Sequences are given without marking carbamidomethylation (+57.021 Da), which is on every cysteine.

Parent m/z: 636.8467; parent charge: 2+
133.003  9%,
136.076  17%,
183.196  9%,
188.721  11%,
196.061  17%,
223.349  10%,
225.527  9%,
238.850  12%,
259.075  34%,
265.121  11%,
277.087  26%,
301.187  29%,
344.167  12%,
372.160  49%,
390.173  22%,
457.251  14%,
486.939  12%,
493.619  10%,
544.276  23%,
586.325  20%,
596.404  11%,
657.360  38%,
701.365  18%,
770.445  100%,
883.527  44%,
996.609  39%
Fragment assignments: 301.187: y3; 544.276: y5; 657.360: y6; 770.445: y7; 883.527: y8; 996.609: y9; 277.087: b2; 390.173: b3; 259.075: b2-H2O; 372.160: b3-H2O
First choice: EM(ox)LILLQDGPK (firm, 99%)
PTMs: oxidation on M2
Molecular formula: C56H97N13O18S
Cleavages seen: 6 of 10
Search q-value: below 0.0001
Protein: Transcriptional regulator YqjI (yqjI, A0A0D8FT50)
Location: 56-66
Organism: Ferrimicrobium acidiphilum
Observed mass: 1271.679 Da

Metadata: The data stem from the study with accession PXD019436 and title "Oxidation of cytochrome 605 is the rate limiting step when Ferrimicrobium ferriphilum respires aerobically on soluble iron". Organism of origin: Ferrimicrobium acidiphilum DSM 19497. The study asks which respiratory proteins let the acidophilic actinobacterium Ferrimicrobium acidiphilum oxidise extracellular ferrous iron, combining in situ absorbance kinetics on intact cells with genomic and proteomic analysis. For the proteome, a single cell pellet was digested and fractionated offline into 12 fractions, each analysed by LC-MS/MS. Digest: trypsin. Note that the data were acquired on Orbitrap Fusion with HCD fragmentation.